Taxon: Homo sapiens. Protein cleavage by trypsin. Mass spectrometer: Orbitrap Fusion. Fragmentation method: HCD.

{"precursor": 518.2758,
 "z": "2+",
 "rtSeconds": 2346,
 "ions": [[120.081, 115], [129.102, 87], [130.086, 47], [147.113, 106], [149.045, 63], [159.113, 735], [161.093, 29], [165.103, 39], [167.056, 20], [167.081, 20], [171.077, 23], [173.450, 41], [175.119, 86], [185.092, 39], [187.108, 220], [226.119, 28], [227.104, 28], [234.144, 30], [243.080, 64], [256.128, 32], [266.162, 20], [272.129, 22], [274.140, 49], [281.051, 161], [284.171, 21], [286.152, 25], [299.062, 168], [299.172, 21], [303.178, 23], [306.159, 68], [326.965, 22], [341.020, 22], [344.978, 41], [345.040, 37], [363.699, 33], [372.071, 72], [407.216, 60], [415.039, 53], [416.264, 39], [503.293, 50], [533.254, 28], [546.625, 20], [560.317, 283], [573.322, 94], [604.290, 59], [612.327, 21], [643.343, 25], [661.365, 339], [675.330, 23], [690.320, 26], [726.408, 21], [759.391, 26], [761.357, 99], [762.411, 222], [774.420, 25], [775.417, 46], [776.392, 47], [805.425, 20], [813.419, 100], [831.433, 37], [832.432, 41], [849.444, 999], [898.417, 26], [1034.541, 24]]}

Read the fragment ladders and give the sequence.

The neutral mass of the precursor (m/z 518.2758, 2+) is 1034.537 Da.

y series, C-terminal residue first, counted from water plus a proton (19.018):
y1 175.119: +156.101 = R
y2 303.178: +128.059 = Q
y3 416.264: +113.086 = L/I
y4 503.293: +87.029 = S
y5 560.317: +57.024 = G
y6 661.365: +101.048 = T
y7 762.411: +101.046 = T
y8 849.444: +87.033 = S
From the last y ion up to MH+: 186.10 = a gap (could be S + V, in either order)

Beginning at a proton (1.007), read the b ions from the N-terminus:
b2 187.108: +186.101 = a gap (could be S + V, in either order)
b3 274.140: +87.032 = S
b ion 533.254: +259.114 = a gap (could be C(+57.02) + V, or M + Q, in either order)

That gives [186.101]STTGSLQR; these steps do not settle the rest. L stands for leucine or isoleucine, which have the same mass.

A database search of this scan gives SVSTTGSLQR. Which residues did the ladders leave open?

186.101: SV, 186.100 by calculation
The whole peptide comes to 1034.536 Da, against 1034.537 measured.

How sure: secure
Matched peaks: 175.119 [y1]; 303.178 [y2]; 416.264 [y3]; 503.293 [y4]; 560.317 [y5]; 661.365 [y6]; 762.411 [y7]; 849.444 [y8]; 187.108 [b2]; 274.140 [b3]; 533.254 [b6]; 286.152 [y2-NH3]; 831.433 [y8-H2O]; 256.128 [b3-H2O]; 159.113 [a2]